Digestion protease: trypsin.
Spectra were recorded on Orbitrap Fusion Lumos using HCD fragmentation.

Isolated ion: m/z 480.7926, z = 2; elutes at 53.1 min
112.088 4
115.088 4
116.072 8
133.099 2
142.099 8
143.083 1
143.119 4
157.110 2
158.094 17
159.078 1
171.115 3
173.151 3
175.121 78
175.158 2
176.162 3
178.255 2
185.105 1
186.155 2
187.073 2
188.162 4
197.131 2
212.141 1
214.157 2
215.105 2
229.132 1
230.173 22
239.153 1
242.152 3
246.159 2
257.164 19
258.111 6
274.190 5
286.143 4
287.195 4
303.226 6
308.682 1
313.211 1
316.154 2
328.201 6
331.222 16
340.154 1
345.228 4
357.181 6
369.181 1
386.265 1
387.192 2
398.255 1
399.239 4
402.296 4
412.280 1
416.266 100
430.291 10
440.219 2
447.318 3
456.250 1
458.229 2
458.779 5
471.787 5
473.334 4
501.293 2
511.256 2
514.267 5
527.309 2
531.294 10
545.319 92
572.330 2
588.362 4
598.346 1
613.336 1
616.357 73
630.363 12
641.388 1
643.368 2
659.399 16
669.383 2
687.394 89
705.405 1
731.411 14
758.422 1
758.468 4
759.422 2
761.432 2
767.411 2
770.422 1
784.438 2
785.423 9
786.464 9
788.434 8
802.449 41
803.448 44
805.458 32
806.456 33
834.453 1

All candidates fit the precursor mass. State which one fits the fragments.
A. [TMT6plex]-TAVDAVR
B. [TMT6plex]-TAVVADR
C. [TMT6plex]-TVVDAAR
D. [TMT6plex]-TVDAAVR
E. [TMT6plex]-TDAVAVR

D
Compare the matched b and y ions: 8 for A, 4 for B, 7 for C, 12 for D and 8 for E.

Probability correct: 0.99
Labelled peaks: 112.088 R-NH3 immonium; 115.088 internal AA-CO; 143.083 internal AA; 143.119 internal AV-CO; 157.110 y(1)-H2O; 158.094 y(1)-NH3; 159.078 internal DA-CO; 171.115 internal AV; 175.121 y(1); 187.073 internal DA; 215.105 internal VD; 230.173 cleaved tag; 242.152 internal AAV; 257.164 y(2)-NH3; 258.111 internal DAA; 274.190 y(2); 286.143 internal VDA; 303.226 a(1); 328.201 y(3)-NH3; 331.222 b(1); 345.228 y(3); 357.181 internal VDAA; 398.255 y(4)-H2O; 399.239 y(4)-NH3; 402.296 a(2); 412.280 b(2)-H2O; 416.266 y(4); 430.291 b(2); 471.787 p-H2O++; 514.267 y(5)-NH3; 527.309 b(3)-H2O; 531.294 y(5); 545.319 b(3); 588.362 a(4); 598.346 b(4)-H2O; 613.336 y(6)-NH3; 616.357 b(4); 630.363 y(6); 659.399 a(5); 669.383 b(5)-H2O; 687.394 b(5); 758.468 a(6); 786.464 b(6)